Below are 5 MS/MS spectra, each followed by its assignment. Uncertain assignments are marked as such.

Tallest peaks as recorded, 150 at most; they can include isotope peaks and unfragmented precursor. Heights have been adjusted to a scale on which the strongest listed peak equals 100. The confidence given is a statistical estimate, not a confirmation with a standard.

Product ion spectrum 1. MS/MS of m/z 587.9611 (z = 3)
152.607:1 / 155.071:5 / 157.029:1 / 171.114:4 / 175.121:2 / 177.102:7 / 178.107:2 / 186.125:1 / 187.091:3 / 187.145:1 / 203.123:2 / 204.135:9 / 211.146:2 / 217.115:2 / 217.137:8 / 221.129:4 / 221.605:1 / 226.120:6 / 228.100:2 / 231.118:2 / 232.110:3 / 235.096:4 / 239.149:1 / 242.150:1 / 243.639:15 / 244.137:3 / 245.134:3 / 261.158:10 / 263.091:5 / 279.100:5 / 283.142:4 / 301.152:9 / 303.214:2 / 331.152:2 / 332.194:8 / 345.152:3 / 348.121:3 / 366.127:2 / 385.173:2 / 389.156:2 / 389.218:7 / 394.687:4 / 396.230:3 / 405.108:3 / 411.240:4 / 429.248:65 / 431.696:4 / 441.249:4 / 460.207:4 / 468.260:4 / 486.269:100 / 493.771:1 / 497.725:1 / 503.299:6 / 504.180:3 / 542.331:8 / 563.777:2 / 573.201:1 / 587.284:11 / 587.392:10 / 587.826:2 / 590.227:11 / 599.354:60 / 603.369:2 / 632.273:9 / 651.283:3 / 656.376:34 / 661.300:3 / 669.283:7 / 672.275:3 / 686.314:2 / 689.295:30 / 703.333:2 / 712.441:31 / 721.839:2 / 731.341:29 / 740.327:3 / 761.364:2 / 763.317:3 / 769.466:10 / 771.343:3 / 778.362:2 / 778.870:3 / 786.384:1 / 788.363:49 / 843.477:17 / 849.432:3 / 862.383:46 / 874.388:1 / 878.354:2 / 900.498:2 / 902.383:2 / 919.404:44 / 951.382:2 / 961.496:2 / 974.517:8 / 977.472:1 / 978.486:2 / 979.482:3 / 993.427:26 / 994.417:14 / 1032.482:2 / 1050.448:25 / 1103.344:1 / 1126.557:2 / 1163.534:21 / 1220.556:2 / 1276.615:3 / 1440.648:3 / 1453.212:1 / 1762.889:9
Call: K(+57.02)DC(+57.02)EVVMMIGLPGAGK (confidence 55%); alternatively (+57.02)-KDC(+57.02)EVVMMIGLPGAGK (confidence 25%); alternatively KD(+57.02)C(+57.02)EVVMMIGLPGAGK (confidence 5%)
Assignments for the first candidate:
ion	m/z
y2	204.14
y4	332.19
y5	429.25
y6	542.33
y7	599.35
y8	712.44
y9	843.48
y10	974.52
b2	301.15
b4	590.23
b5	689.30
b5 2+	345.15
b6	788.36
b6 2+	394.69
b7	919.40
b7 2+	460.21
b8	1050.45
b9	1163.53
b10	1220.56
y2-H2O	186.13
b2-H2O	283.14
b4-NH3	573.20
b5-NH3	672.28
b6-NH3	771.34
b7-NH3	902.38
a5	661.30
int(IG)	171.11
int(VM-CO)	203.12
int(LP)	211.15
int(MI-CO)	217.14
int(PGA)	226.12
int(VM)	231.12
int(MM-CO)	235.10
int(MI)	245.13
int(MM)	263.09
int(DC(+57.02)E)	405.11
int(DC(+57.02)EV)	504.18

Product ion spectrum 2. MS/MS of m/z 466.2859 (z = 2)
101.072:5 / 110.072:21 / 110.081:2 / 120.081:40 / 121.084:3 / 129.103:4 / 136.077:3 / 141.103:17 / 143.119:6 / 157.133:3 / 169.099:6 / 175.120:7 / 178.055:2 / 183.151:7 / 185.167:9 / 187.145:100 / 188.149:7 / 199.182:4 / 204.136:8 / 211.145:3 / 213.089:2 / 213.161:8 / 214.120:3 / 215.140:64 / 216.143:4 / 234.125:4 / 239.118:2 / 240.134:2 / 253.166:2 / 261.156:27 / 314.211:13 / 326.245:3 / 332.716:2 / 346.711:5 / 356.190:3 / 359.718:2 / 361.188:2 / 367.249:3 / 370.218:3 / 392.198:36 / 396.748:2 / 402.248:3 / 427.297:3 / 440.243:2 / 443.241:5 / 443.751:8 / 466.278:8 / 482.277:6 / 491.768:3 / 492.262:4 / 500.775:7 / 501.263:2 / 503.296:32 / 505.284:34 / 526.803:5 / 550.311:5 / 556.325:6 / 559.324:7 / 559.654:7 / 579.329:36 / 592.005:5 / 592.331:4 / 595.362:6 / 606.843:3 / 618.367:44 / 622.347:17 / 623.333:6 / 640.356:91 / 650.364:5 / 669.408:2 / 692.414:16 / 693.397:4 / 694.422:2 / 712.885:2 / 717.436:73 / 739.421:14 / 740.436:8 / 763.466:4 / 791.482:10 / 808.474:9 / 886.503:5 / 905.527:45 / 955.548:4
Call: TLVLLM(+57.02)GK (confidence 45%); alternatively TLVLLMGK(+57.02) (confidence 25%)
Assignments for the first candidate:
ion	m/z
y2	204.14
y3	392.20
y4	505.28
y5	618.37
y6	717.44
b2	215.14
b3	314.21
b4	427.30
y1-H2O	129.10
a2	187.15
int(LVL)	326.25
a2 13C	188.15
b2 13C	216.14

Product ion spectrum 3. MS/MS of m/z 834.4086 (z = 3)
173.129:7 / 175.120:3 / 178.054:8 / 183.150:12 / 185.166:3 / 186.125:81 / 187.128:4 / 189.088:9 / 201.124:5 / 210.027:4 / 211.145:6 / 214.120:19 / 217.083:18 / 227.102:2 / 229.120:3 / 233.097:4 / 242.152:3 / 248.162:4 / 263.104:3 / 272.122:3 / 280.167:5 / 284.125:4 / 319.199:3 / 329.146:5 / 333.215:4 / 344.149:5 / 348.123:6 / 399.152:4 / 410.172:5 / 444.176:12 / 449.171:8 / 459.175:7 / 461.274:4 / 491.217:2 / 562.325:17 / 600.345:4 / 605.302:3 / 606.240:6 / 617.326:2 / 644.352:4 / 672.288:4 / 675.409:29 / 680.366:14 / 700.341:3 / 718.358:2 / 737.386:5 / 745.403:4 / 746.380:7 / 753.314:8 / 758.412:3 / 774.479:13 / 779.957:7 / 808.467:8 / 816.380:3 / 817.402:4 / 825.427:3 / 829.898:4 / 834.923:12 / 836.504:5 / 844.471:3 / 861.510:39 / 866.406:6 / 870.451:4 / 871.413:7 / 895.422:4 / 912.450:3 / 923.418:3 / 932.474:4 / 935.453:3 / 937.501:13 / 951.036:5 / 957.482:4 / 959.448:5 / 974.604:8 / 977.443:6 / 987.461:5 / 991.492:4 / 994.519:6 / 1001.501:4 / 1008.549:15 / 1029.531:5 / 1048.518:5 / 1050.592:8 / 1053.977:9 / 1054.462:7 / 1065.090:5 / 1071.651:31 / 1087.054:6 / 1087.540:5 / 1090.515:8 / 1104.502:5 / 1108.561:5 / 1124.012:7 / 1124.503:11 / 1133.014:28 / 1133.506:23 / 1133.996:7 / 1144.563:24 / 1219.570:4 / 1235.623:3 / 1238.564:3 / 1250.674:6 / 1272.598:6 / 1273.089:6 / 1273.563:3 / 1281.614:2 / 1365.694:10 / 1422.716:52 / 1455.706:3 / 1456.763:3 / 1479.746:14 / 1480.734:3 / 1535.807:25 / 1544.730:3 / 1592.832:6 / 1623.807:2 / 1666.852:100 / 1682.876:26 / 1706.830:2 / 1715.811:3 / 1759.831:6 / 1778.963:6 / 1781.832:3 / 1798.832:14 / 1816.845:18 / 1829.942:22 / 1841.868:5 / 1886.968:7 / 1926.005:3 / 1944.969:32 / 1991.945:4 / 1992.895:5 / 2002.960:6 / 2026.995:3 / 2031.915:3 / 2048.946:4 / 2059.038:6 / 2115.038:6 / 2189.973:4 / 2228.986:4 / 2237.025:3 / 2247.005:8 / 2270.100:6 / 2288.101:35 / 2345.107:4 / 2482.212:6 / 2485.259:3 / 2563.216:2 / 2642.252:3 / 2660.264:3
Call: (+57.02)-GVDDLDFFIGDEAIEKPTYATK (confidence 60%)
Assignments:
ion	m/z
y2	248.16
y3	319.20
y6	680.37
y7	808.47
y8	937.50
y9	1050.59
y11	1250.67
y12	1365.69
y13	1422.72
y14	1535.81
y15	1682.88
y16	1829.94
y17	1944.97
y18 2+	1029.53
y19 2+	1087.05
y20	2288.10
y20 2+	1144.56
b2	214.12
b3	329.15
b4	444.18
b6	672.29
y11-NH3 2+	617.33
y20-H2O	2270.10
b18-NH3	2002.96
b20-NH3	2237.03
a2	186.13
int(DDL)	344.15
int(DFF)	410.17
int(DDLD)	459.18
int(DLDF)	491.22
a2 13C	187.13

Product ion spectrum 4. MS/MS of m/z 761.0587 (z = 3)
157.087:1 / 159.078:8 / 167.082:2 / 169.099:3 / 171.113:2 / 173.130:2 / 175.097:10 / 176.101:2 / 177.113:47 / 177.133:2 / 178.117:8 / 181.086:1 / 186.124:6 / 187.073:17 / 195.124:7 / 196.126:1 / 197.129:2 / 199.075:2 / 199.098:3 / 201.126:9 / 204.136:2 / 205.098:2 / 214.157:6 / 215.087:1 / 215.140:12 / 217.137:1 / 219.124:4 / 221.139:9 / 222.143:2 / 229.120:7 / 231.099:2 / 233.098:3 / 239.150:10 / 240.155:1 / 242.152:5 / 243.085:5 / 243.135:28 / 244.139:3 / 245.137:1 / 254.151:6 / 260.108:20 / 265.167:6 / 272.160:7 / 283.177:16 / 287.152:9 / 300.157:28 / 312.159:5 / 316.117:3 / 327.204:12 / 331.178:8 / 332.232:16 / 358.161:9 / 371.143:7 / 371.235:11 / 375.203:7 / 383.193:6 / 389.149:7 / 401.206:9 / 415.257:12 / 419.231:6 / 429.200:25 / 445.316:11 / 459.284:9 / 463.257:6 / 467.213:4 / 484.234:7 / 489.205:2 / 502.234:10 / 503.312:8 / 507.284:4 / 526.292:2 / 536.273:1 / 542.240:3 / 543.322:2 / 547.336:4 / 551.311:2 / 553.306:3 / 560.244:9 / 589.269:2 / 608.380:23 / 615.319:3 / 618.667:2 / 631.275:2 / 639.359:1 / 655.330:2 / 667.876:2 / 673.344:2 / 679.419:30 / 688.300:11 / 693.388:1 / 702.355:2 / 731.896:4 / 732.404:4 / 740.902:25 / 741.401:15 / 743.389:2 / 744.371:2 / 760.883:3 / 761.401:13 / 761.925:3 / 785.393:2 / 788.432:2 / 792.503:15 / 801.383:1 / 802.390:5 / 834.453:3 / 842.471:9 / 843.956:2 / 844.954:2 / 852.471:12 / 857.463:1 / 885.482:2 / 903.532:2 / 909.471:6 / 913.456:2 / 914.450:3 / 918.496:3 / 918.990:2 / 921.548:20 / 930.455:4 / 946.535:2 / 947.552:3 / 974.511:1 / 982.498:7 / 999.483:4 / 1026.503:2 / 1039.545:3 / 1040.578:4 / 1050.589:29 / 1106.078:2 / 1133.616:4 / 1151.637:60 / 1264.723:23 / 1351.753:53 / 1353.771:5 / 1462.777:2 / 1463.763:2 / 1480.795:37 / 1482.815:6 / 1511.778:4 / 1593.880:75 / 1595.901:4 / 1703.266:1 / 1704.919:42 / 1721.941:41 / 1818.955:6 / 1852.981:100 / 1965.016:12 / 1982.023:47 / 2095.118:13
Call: ADLEMQIESLTEELAYLKK(+57.02) (confidence 60%); alternatively ADLEMQIESLTEELAYLK(+57.02)K (confidence 15%)
Assignments for the first candidate:
ion	m/z
y1	204.14
y2	332.23
y3	445.32
y4	608.38
y5	679.42
y6	792.50
y7	921.55
y8	1050.59
y9	1151.64
y10	1264.72
y11	1351.75
y12	1480.80
y12 2+	740.90
y13	1593.88
y14	1721.94
y15	1852.98
y16	1982.02
y17	2095.12
b2	187.07
b3	300.16
b4	429.20
b5	560.24
b6	688.30
b7	801.38
y1-H2O	186.12
y7-H2O	903.53
y9-H2O	1133.62
y12-H2O	1462.78
y12-H2O 2+	731.90
y13-H2O 2+	788.43
y14-NH3	1704.92
y14-H2O 2+	852.47
y16-NH3	1965.02
y17-NH3 2+	1039.55
a2	159.08
a3	272.16
a4	401.21
int(SL-CO)	173.13
int(LT-H2O)	197.13
int(SL)	201.13
int(QI-CO)	214.16
int(LT)	215.14
int(DL)	229.12
int(TE)	231.10
int(QI)	242.15
int(LE)	243.14
int(MQ)	260.11
int(DLE)	358.16
int(EMQ-H2O)	371.14
int(EMQ)	389.15
int(DLEM)	489.21
int(LEMQ)	502.23
int(LE) 13C	244.14
y12-H2O 2+ 13C	732.40
y12 2+ 13C	741.40

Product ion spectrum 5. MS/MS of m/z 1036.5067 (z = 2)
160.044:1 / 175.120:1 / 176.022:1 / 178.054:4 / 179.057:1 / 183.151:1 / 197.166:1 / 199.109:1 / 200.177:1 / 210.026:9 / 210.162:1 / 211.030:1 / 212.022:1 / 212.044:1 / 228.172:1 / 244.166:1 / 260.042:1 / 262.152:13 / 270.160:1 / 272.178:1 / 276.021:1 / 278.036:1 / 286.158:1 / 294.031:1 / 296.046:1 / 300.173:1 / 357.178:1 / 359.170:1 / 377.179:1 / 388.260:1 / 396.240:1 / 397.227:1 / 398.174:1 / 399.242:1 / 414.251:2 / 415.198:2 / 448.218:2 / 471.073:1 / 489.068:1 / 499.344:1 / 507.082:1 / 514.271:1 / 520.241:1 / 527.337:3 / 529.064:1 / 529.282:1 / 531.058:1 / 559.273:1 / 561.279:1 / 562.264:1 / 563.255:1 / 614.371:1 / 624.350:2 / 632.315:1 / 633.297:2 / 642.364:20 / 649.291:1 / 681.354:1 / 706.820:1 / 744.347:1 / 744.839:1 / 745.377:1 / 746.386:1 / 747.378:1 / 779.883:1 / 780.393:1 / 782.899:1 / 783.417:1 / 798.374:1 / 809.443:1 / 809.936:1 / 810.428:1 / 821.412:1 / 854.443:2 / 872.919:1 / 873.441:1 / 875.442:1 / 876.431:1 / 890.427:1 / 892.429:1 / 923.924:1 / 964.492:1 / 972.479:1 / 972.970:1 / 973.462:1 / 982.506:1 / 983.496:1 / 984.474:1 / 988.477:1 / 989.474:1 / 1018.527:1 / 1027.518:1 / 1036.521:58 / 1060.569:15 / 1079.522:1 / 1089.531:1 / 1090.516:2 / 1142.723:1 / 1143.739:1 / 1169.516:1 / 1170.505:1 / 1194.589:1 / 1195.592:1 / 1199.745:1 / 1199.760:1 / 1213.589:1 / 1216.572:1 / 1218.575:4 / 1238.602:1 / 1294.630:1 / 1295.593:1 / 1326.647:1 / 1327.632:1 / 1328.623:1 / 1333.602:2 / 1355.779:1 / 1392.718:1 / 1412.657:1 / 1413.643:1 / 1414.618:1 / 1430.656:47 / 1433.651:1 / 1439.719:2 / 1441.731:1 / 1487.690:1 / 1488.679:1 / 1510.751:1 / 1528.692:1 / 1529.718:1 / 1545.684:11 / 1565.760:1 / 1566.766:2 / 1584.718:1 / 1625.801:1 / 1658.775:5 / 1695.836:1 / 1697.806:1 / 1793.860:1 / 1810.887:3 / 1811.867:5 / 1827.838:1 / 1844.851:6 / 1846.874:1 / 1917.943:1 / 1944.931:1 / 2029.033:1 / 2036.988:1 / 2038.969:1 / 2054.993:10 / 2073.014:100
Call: KVWLDPNETNEIANAN(+0.98)SR (confidence 99%)
Assignments:
ion	m/z
y1	175.12
y2	262.15
y3	377.18
y4	448.22
y5	562.26
y6	633.30
y7	746.39
y9	989.47
y10	1090.52
y12	1333.60
y13	1430.66
y14	1545.68
y15	1658.78
y16	1844.85
b2	228.17
b3	414.25
b4	527.34
b5	642.36
b8	982.51
b11	1326.65
b12	1439.72
b13	1510.75
b15	1695.84
y3-H2O	359.17
y13-H2O	1412.66
y13-NH3	1413.64
y16-NH3	1827.84
b2-H2O	210.16
b3-H2O	396.24
b3-NH3	397.23
b5-H2O	624.35
b8-H2O	964.49
b13-NH3 2+	747.38
a2	200.18
a4	499.34
a5	614.37
int(WL-CO)	272.18
int(VW)	286.16
int(WL)	300.17
int(NEI)	357.18
int(VWL)	399.24
int(WLD)	415.20
int(VWLD)	514.27

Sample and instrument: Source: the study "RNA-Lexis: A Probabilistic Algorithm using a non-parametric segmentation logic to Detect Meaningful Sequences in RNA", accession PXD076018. The sample material stems from Homo sapiens. The protease here was trypsin. Recorded on Orbitrap Exploris 480. Where isotope peaks gave a fragment's charge, it was converted to its singly charged m/z.